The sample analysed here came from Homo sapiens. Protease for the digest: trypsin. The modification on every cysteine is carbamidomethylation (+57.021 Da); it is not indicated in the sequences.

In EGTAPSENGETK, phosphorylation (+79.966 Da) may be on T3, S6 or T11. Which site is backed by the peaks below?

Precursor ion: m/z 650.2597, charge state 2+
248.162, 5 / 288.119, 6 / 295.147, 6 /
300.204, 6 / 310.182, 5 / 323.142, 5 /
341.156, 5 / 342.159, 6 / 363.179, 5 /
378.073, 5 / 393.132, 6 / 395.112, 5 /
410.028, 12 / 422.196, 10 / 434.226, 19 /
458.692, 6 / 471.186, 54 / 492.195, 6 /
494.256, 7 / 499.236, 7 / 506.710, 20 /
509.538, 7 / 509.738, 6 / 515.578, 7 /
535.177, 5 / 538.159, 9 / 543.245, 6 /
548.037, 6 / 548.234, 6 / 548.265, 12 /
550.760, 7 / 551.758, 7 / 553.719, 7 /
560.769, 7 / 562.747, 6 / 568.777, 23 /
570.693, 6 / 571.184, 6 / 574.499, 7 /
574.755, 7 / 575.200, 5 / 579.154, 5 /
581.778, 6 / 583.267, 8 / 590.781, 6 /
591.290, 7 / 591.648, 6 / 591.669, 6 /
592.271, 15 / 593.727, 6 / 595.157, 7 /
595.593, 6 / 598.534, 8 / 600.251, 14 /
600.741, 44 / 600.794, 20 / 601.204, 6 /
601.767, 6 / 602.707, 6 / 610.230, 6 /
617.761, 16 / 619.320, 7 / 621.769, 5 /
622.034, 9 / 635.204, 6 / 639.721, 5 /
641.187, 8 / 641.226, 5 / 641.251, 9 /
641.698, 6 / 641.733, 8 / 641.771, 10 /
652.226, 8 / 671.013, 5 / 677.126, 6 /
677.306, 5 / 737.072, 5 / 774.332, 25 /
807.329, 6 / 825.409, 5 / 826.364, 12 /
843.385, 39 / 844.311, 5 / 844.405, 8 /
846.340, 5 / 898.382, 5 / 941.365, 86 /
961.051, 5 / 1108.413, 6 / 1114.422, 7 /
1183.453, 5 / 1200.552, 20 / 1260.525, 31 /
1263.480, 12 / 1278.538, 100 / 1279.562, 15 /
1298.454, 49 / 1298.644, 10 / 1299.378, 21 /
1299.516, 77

Agreement with y8^2 at 471.186, y9^2 at 506.710 and y8 at 941.365 is found for S6 but not for T3. For y4 at 434.226, y5 at 548.265 and y6 at 677.306, S6 gives a match and placement on T11 gives none. The modification resides on S6; written in full, EGTAPS[Phospho]ENGETK.

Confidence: 0.99
Fragment annotation: 248.16 y2 | 434.23 y4 | 548.27 y5 | 677.31 y6 | 844.31 y7 | 941.37 y8 | 471.19 y8^2 | 506.71 y9^2 | 288.12 b3 | 843.39 y8-98 | 422.20 y8-98^2 | 641.25 precursor-18^2 | 1299.52 precursor